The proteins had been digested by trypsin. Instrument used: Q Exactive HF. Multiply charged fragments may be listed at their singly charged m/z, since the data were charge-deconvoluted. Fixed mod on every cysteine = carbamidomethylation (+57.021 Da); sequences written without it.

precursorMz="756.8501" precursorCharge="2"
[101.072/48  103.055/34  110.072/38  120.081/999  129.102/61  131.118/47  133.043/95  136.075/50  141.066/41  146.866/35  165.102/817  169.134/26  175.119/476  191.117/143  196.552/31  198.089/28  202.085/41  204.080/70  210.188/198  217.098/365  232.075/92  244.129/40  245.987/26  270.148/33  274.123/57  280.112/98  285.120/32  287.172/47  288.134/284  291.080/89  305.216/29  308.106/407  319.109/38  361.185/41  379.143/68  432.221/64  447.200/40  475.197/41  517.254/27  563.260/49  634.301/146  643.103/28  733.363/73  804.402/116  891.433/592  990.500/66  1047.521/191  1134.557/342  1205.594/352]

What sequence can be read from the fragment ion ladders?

The precursor m/z of 756.8501 at charge 2+ translates to a neutral mass of 1511.686 Da.

The y ions, taken from the C-terminus, build up from water plus a proton (19.018):
y1 175.119: +156.101 = R
y(n) 361.185: +186.066 = a mass that would fit W, or A + D, or E + G
y(n) 432.221: +71.036 = A
y(n) 563.260: +131.039 = M
y(n) 634.301: +71.041 = A
y(n) 733.363: +99.062 = V
y(n) 804.402: +71.039 = A
y(n) 891.433: +87.031 = S
y(n) 990.500: +99.067 = V
y(n) 1047.521: +57.021 = G
y(n) 1134.557: +87.036 = S
y(n) 1205.594: +71.037 = A
Difference between MH+ and the last y ion: 307.10 = a mass that would fit C(+57.02) + F

b series | from N-terminus | start H+ (1.007):
b2 308.106: +307.099 = a mass that would fit C(+57.02) + F
b3 379.143: +71.037 = A

Sequence with mass gaps: <307.099>ASGVSAVAMA<186.066>R.

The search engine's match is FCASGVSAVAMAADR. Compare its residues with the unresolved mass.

FC[+57.0215] weighs 307.099, for the gap of 307.099.
AD weighs 186.064, for the gap of 186.066.
Calculated mass 1511.686 Da; observed 1511.686 Da.

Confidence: 99%
Peak labels: immonium F 120.081; immonium C(cam) 133.043; y1 175.119; int(CA-CO) 204.080; int(CA) 232.075; int(SGV) 244.129; int(AMA) 274.123; a2 280.112; b2 308.106; int(CAS) 319.109; y3 361.185; b3 379.143; y4 432.221; y5 563.260; y6 634.301; y7 733.363; y8 804.402; y9 891.433; y10 990.500; y11 1047.521; y12 1134.557; y13 1205.594